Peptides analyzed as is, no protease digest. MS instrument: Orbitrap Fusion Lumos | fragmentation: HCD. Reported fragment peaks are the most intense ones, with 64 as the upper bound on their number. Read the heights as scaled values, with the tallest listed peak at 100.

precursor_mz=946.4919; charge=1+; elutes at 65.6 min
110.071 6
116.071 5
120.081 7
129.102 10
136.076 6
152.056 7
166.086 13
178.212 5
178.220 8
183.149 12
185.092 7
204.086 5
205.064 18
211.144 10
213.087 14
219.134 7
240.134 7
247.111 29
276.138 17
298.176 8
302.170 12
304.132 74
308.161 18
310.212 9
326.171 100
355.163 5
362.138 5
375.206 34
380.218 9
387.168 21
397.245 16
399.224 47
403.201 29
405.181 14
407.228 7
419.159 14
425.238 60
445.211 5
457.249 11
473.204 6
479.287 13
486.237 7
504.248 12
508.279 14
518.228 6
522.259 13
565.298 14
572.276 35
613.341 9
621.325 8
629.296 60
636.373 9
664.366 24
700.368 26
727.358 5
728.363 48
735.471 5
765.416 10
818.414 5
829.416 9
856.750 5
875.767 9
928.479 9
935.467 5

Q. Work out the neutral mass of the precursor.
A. It is 945.485 Da, since (m/z − 1.00728) × 1 gives that value.

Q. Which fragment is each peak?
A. {"y2 +TV": 219.134, "y5 +M[Oxidation]GV": 522.259, "y6 +V": 621.325, "b2 +DP": 213.087, "b3 +I": 326.171, "b4 +V": 425.238, "b5 +M[Oxidation]": 572.276, "b6 +G": 629.296, "b7 +V": 728.363, "b8 +T": 829.416, "y5-18": 504.248, "b4-18": 407.228, "b5-64": 508.279, "b6-64": 565.298, "b7-64": 664.366, "b8-64": 765.416, "a2": 185.092, "a3": 298.176, "a4": 397.245, "a7": 700.368, "p-18": 928.479, "int(VM[Oxidation]G)": 304.132, "int(PIV)": 310.212, "int(VM[Oxidation]GV)": 403.201, "int(M[Oxidation]GVT)": 405.181, "int(PIVM[Oxidation])": 457.249, "int(PIVM[Oxidation]GV)": 613.341}

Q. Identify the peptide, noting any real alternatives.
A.
- DPIVM[Oxidation]GVTV, 99%

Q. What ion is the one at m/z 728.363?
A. That peak, m/z 728.363, is b7: the first 7 residues (DPIVMGV), charge 1+.